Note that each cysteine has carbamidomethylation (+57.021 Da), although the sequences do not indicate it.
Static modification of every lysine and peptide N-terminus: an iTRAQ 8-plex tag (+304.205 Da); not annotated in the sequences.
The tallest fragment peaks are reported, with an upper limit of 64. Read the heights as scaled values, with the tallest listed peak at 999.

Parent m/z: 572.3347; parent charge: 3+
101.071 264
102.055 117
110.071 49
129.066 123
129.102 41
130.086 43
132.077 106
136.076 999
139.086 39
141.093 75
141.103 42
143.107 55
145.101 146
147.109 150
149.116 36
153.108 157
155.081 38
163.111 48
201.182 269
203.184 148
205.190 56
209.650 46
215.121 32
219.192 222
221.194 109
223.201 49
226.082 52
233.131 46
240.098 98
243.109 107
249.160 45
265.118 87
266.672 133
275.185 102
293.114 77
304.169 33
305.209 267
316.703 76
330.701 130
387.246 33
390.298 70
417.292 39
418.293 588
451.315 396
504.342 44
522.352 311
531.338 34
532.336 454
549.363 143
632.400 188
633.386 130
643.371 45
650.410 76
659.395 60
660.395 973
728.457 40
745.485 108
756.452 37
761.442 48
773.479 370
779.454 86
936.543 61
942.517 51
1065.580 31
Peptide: INQLYEQAK [very high]
Molecular formula: C63[13C]14H127N19[15N]2O22
Error: -3.0 ppm
Share of listed intensity explained: 66%
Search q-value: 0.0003
Measured neutral mass: 1713.982 Da
Assignments: 451.315 is y1, 522.352 is y2, 650.410 is y3, 779.454 is y4, 942.517 is y5, 418.293 is b1, 532.336 is b2, 660.395 is b3, 773.479 is b4, 936.543 is b5, 1065.580 is b6, 633.386 is y3-NH3, 761.442 is y4-H2O, 643.371 is b3-NH3, 756.452 is b4-NH3, 390.298 is a1, 504.342 is a2, 632.400 is a3, 745.485 is a4, 243.109 is internal NQ, 265.118 is internal YE-CO, 293.114 is internal YE, 101.071 is Q immonium, 102.055 is E immonium, 136.076 is Y immonium, 305.209 is cleaved tag

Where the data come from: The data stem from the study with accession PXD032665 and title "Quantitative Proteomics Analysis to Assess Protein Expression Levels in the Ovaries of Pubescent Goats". The sample under study is from Capra hircus. Sample details: strain: Anhui white goat; material: ovary; itraq mix: prepubertal and pubertal ovaries. Protease for the digest: trypsin. Note that the instrument was Q Exactive HF.